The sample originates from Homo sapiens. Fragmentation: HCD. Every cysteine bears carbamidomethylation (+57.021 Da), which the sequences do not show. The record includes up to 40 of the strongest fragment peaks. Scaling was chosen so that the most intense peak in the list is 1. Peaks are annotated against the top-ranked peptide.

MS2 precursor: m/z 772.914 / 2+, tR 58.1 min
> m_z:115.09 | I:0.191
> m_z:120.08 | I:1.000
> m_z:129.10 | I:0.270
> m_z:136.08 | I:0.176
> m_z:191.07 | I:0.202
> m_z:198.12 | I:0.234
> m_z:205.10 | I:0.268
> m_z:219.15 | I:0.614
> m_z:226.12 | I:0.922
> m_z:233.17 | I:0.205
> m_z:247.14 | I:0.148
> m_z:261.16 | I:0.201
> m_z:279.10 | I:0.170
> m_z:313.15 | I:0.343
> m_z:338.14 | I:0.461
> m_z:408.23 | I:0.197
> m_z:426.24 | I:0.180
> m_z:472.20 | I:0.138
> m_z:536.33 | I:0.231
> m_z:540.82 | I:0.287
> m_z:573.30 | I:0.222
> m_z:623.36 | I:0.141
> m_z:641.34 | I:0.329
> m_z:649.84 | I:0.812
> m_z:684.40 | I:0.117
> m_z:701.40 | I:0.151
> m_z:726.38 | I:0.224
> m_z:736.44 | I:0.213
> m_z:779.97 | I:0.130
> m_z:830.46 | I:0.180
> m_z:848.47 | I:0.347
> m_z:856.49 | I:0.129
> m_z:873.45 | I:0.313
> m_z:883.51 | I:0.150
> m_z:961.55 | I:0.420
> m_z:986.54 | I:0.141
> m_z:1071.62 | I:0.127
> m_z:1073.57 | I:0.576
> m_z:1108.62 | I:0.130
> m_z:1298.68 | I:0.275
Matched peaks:
mz,ion
191.07,y2 +GD
338.14,y3 +F
726.38,y6 +KFI
873.45,y7 +F
986.54,y8 +L
1073.57,y9 +S
1298.68,y11 +PQ
649.84,y11^2
247.14,b2 +FV
641.34,y11-NH3^2
219.15,a2
198.12,internal-PQ-CO
205.10,internal-FG
226.12,internal-PQ
233.17,internal-LF-CO
261.16,internal-LF
313.15,internal-PQS
408.23,internal-FIF
426.24,internal-PQSL
536.33,internal-LFKF
573.30,internal-PQSLF
701.40,internal-PQSLFK
120.08,imm F
Suggested sequence: FVPQSLFKFIFGD (0.99)
Modifications: none | Elemental formula: C78H109N15O18 | Monoisotopic mass: 1543.8075 Da | Share of listed intensity explained: 71% | Cleavages seen: 7 of 12 | Protein: Gastric triacylglycerol lipase (LIPF, P07098) | Location: 216-228 | Measured neutral mass: 1543.813 Da